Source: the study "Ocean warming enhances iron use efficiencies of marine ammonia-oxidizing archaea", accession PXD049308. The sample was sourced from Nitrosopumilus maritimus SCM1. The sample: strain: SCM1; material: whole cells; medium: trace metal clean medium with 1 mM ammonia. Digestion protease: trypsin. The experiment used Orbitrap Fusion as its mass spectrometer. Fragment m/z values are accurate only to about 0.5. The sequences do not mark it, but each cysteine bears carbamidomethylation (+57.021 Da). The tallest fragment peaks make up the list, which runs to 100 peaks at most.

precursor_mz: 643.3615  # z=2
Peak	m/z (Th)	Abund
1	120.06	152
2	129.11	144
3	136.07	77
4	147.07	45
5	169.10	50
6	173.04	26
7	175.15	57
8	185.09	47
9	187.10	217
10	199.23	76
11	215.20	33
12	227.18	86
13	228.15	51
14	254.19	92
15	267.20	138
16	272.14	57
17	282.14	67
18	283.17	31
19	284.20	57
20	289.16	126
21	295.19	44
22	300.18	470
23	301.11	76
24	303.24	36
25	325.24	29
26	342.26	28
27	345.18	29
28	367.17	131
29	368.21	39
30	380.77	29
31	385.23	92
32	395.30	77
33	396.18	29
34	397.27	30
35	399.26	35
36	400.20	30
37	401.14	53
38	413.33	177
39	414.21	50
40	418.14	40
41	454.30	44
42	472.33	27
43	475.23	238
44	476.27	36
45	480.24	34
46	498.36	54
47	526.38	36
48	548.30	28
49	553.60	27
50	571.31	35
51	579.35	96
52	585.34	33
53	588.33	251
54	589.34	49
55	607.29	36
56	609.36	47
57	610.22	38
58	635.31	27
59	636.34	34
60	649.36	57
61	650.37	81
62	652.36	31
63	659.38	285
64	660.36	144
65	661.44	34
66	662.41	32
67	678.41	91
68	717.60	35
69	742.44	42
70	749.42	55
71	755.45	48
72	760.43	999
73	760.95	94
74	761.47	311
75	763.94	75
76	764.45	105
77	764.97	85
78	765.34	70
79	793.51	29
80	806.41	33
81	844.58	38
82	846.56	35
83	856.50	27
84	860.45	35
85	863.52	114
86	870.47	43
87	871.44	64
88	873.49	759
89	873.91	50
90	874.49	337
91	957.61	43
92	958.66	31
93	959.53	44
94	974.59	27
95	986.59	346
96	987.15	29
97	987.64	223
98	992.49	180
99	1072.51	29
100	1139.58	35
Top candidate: EGIIITAIGENR (firm)
Modifications: none | Error: +3.6 ppm | Protein match: RNA-binding protein (Nmar_1382, A9A2N9) | Residues: 33-44
Peak labels: 760.43 [y7], 873.49 [y8], 300.18 [b3], 986.59 [y9], 659.38 [y6], 588.33 [y5], 475.23 [y4], 187.10 [b2], 413.33 [b4], 660.36 [y6 M+1], 289.16 [y2], 385.23 [a4], 395.30 [b4-H2O], 282.14 [b3-H2O], 175.15 [y1], 498.36 [a5], 169.10 [b2-H2O], 414.21 [b4 M+1], 589.34 [y5 M+1], 609.36 [b6-H2O], 742.44 [y7-H2O], 418.14 [y3], 526.38 [b5], 476.27 [y4 M+1], 571.31 [y5-NH3], 396.18 [b4-H2O M+1], 793.51 [b8-H2O], 856.50 [y8-NH3]